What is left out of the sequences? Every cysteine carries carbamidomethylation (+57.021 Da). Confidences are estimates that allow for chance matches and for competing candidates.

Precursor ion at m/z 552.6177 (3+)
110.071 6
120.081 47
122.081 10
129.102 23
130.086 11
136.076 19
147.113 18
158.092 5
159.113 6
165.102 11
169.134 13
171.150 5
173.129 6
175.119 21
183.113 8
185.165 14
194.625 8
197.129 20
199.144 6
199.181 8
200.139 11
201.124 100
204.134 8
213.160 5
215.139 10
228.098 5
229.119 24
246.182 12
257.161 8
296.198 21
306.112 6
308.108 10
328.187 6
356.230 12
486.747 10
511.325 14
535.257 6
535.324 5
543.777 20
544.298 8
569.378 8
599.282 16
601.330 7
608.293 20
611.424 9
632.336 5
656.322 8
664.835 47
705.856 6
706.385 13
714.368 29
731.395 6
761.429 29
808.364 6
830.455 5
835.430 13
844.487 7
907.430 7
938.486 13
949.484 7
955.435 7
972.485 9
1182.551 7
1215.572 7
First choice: DLVIENHENAFQVK
Assignment confidence: near certain
Matched intensity: 54%
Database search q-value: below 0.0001
Protein match: Allene oxide synthase (aos, Q3LI85)
Residues: 263-276
Organism: Pisum sativum
Precursor neutral mass: 1654.831 Da
Fragment matches:
mz,ion
110.071,imm H
120.081,imm F
129.102,y1-H2O
130.086,y1-NH3
147.113,y1
185.165,int LV-CO
201.124,a2
213.160,int LV
229.119,b2
246.182,y2
328.187,b3
356.230,y3-H2O
486.747,y8^2
535.257,y9-NH3^2
599.282,y10-H2O^2
608.293,y10^2
656.322,y11-NH3^2
664.835,y11^2
705.856,y12-NH3^2
706.385,y6
714.368,y12^2
835.430,y7
972.485,y8
1215.572,y10

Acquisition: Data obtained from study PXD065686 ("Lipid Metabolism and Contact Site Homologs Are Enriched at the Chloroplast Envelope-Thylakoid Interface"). The sample analysed here came from Lathyrus oleraceus. The study asks how lipids move from the chloroplast envelope to the thylakoid membrane, testing for direct membrane contacts. Pea chloroplast membranes were split into inner envelope and thylakoid fractions and then separated on continuous sucrose gradients. Serial gradient fractions were profiled by proteomics to find proteins enriched in an intermediate-density membrane population. Recorded for this sample: material: chloroplast membrane fraction; extract: sucrose gradient membrane fraction, in-gel tryptic digest. The digest was prepared with trypsin. Measured on Orbitrap Eclipse.